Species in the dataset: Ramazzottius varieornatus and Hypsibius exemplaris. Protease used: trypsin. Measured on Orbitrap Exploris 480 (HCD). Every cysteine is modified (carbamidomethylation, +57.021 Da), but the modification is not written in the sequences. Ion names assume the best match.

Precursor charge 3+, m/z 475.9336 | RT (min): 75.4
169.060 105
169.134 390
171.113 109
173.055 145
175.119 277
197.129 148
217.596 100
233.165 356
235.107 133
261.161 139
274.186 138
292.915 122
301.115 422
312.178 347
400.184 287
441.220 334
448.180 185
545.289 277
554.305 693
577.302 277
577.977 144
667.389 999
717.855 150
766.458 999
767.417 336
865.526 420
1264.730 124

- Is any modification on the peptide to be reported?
  No modifications to list.

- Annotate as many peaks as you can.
  173.055 = internal DG; 175.119 = y1; 233.165 = a2; 261.161 = b2; 301.115 = internal DGQ; 312.178 = y2; 400.184 = internal DGQV; 441.220 = y3; 448.180 = internal FDGQ; 554.305 = y4; 667.389 = y5; 766.458 = y6; 865.526 = y7

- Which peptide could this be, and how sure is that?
  IFDGQVVILEHR (firm)

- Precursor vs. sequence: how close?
  The calculated m/z comes out at 475.9331, for an error of +1.0 ppm.